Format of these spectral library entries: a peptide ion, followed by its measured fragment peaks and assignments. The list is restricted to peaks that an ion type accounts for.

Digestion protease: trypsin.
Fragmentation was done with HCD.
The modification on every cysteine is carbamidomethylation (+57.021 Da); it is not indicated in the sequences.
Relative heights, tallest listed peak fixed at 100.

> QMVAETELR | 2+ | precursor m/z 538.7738
171.1123	3	int VA
175.1188	23	y1
201.0864	7	int AE
232.1110	19	a2
242.0954	32	b2-H2O
243.0789	7	b2-NH3
260.1062	13	b2
288.2026	34	y2
341.1647	10	b3-H2O
342.1469	18	b3-NH3
359.1736	5	b3
417.2462	6	y3
518.2931	45	y4
529.7683	38	prec-H2O++
629.3276	7	y5-H2O
647.3346	43	y5
718.3712	100	y6
771.3328	7	b7-H2O
817.4391	89	y7
948.4871	8	y8
Reliability: confident

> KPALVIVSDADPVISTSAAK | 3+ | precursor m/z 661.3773
147.1122	7	y1
185.1644	6	int LV-CO
187.0712	5	int DA
197.1283	33	b4-NH3++
203.0659	16	int SD
213.1593	6	int LV
274.1022	6	int SDA
282.1812	11	int PAL
289.1876	6	y3
376.2184	11	y4
381.2506	17	int PALV
389.1309	18	int SDAD
410.2759	12	b4
437.2555	60	y9++
477.2665	15	y5
494.3333	14	int PALVI
509.3443	37	b5
564.2995	65	y6
594.4329	6	a6
622.4273	82	b6
677.3810	96	y7
693.5046	6	a7
721.4939	44	b7
776.4501	35	y8
808.5323	12	b8
873.5025	100	y9
988.5302	16	y10
994.5928	7	b10
1091.6141	6	b11-H2O
1109.6185	54	b11
Reliability: confident